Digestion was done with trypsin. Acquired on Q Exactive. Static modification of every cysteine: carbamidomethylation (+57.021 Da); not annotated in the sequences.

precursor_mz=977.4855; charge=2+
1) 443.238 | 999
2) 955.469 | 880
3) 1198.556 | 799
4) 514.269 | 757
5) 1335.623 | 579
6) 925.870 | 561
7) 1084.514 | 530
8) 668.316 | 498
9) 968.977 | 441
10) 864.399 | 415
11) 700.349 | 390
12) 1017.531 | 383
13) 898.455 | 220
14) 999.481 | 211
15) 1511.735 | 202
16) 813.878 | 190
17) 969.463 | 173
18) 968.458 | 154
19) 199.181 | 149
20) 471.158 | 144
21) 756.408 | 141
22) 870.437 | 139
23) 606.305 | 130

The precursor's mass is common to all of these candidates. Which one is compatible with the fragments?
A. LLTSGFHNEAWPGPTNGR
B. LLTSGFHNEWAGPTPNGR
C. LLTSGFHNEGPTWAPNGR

C, peptide LLTSGFHNEGPTWAPNGR. Series b and y, matched ions: 10 for A, 12 for B and 15 for C.

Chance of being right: 99%
Ion assignments:
m/z 199.181: a2
m/z 443.238: y4
m/z 514.269: y5
m/z 668.316: y12 2+
m/z 700.349: y6
m/z 756.408: b7
m/z 813.878: y15 2+
m/z 864.399: y16 2+
m/z 870.437: b8
m/z 898.455: y8
m/z 955.469: y9
m/z 968.458: prec-H2O 2+
m/z 968.977: prec-NH3 2+
m/z 999.481: b9
m/z 1084.514: y10
m/z 1198.556: y11
m/z 1335.623: y12
m/z 1511.735: b14